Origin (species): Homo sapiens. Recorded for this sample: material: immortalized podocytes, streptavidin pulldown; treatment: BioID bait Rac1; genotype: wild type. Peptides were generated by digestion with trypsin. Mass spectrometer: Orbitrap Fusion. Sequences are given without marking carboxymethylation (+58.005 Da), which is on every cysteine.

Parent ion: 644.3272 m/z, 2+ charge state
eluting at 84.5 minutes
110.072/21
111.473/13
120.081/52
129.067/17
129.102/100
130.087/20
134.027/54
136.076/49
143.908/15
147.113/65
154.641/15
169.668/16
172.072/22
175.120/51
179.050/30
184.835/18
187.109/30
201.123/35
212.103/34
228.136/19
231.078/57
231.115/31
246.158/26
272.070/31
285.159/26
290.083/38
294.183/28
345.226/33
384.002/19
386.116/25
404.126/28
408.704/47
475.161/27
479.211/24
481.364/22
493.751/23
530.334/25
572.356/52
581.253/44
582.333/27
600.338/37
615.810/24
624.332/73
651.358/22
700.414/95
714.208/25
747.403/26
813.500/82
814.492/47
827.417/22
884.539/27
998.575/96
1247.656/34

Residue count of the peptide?
Peptide length = 11 residues.

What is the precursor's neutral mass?
1286.640 Da, i.e. (m/z − 1.00728) × 2.

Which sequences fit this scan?
1) CQNALQQVVAR (confidence 99%)

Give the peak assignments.
y1+ = 175.12 | y2+ = 246.16 | y3+ = 345.23 | y5+ = 572.36 | y6+ = 700.41 | y7+ = 813.50 | y8+ = 884.54 | y9+ = 998.58 | b2+ = 290.08 | b3+ = 404.13 | b4+ = 475.16 | b2-H2O+ = 272.07 | b3-H2O+ = 386.12 | a1+ = 134.03

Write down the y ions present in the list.
y1, y2, y3, y5, y6, y7, y8 and y9.

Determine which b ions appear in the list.
b2, b3 and b4.